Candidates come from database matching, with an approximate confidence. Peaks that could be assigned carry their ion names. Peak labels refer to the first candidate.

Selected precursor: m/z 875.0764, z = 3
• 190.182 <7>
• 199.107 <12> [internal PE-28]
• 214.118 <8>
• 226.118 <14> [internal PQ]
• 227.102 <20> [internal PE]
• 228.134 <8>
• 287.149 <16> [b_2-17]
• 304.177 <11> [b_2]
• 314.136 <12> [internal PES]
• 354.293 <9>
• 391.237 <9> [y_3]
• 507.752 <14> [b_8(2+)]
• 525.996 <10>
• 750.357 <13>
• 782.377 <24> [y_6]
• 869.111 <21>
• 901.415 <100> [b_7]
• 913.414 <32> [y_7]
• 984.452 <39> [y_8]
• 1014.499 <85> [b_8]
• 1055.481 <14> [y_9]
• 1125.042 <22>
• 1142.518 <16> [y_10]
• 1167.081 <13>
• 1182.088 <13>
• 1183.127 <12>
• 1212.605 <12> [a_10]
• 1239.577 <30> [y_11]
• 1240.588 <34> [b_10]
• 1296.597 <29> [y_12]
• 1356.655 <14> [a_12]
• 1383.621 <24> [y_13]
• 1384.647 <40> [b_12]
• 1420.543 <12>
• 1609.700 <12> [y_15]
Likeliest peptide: FRPQQEDLPESGPSAAMFDEIMK (confident)
Molecular formula: C114H175N29O38S2 | Monoisotopic mass: 2622.2094 Da | Bond coverage: 12 of 22 | Species: Chaetomium thermophilum | Measured neutral mass: 2622.207 Da

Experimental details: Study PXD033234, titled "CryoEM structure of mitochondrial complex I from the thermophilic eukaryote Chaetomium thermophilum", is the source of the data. Sample species: Thermochaetoides thermophila. Mitochondrial complex I was purified from the thermophilic fungus Chaetomium thermophilum for a cryo-EM structure study. A single proteomic run checks the protein composition of the purified complex. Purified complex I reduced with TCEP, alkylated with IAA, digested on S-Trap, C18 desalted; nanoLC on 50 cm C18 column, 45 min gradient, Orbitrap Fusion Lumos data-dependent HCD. Experimental condition: material: purified mitochondrial complex I. Digested with trypsin. The mass spectrometer used was Orbitrap Fusion Lumos, with HCD as the fragmentation method.